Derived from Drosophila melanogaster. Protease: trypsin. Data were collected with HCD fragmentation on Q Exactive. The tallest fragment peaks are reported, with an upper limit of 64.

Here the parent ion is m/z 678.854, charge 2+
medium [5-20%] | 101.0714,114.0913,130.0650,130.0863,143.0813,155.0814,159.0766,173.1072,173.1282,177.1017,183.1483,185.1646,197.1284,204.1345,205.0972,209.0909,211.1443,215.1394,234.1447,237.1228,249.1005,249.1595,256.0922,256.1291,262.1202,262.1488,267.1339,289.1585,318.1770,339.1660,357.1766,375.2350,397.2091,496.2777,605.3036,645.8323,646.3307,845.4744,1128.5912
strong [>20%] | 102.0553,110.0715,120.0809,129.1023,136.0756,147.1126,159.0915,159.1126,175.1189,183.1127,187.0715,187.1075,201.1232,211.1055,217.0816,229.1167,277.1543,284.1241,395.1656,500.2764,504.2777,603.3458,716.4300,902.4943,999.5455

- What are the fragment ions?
  a1 at 102.0553, y1 at 175.1189, a2 at 201.1232, b2-H2O at 211.1055, b2 at 229.1167, y2 at 262.1488, int EPG at 284.1241, y3 at 375.2350, int PGEI at 397.2091, int PGEIV at 496.2777, y9^2 at 500.2764, y4 at 504.2777, y5 at 603.3458, y6 at 716.4300, y7 at 845.4744, y8 at 902.4943, y9 at 999.5455, y10 at 1128.5912

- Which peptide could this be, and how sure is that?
  EVEPGEIVELSR (99%)

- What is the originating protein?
  Amidophosphoribosyltransferase (Prat, Q27601), residues 290 to 301; the same sequence is also encoded elsewhere (other genes: 1).

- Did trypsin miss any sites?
  No.